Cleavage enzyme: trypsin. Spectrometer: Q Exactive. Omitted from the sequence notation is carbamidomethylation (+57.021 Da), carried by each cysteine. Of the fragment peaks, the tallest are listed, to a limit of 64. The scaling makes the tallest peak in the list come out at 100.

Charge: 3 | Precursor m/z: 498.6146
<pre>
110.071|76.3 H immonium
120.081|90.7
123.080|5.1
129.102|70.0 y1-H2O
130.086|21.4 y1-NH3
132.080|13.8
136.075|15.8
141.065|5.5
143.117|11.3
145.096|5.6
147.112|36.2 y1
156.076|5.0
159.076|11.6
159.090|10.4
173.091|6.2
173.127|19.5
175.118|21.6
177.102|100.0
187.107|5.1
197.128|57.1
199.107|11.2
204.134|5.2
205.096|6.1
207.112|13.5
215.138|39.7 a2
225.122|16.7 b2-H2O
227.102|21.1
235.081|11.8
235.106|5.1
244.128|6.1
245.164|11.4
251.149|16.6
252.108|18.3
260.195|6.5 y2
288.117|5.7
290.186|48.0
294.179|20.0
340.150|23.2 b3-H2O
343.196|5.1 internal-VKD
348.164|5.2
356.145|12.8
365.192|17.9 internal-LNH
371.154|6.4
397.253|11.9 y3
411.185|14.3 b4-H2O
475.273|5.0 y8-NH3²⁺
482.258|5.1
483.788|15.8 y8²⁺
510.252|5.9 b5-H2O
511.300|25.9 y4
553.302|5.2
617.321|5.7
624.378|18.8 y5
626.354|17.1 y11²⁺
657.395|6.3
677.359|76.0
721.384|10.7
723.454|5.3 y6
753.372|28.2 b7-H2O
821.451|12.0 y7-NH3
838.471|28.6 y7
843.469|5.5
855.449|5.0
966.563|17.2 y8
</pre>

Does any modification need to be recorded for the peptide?
Negative.

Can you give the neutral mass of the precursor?
Evaluating 3 × (m/z − 1.00728) gives 1492.822 Da.

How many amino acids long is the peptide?
13 residues in total.

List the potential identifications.
ELDAVKDVLNHLK
Assignment confidence: very strong

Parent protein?
Uncharacterized protein (MEDL_28422, A0A8S3SC85), residues 471 to 483.

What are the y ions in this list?
y1, y2, y3, y4, y5, y6, y7, y8 and y11.

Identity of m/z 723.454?
Assignment for m/z 723.454: y6, i.e. the last 6 residues (VLNHLK), charge 1+.